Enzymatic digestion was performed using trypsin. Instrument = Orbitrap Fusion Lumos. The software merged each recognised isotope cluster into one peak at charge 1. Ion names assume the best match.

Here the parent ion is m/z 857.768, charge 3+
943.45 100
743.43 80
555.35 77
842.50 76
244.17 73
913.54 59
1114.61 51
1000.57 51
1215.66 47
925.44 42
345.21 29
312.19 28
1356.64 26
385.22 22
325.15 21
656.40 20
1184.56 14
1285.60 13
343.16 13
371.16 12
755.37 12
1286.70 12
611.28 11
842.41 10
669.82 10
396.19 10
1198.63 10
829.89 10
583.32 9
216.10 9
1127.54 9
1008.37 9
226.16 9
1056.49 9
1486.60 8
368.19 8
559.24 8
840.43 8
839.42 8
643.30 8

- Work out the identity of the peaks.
  244.17	y2 +PK
345.21	y3 +T
555.35	y5 +PL
656.40	y6 +T
743.43	y7 +S
842.50	y8 +V
913.54	y9 +A
1000.57	y10 +S
1114.61	y11 +N
1215.66	y12 +T
1286.70	y13 +A
385.22	b3 +KQQ
583.32	b5 +PT
755.37	b7 +GD
842.41	b8 +S
943.45	b9 +T
1127.54	b11 +PS
1184.56	b12 +G
1285.60	b13 +T
643.30	b13++
1356.64	b14 +A
829.89	b17++ +TNS
226.16	y2-H2O
1198.63	y12-NH3
368.19	b3-NH3
925.44	b9-H2O
669.82	b14-H2O++
216.10	TN internal
312.19	TPL internal
343.16	TPSG internal
371.16	PTGD internal
559.24	PTGDST internal

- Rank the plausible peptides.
  KQQPTGDSTPSGTATNSAVSTPLTPK, probability 0.99

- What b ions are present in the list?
  b3, b5, b7, b8, b9, b11, b12, b13, b14 and b17.

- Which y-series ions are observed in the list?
  y2, y3, y5, y6, y7, y8, y9, y10, y11, y12 and y13.

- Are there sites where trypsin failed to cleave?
  1 missed: after K1.

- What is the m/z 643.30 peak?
  The peak at m/z 643.30 comes from b13++, that is, the first 13 residues (KQQPTGDSTPSGT), charge 2+.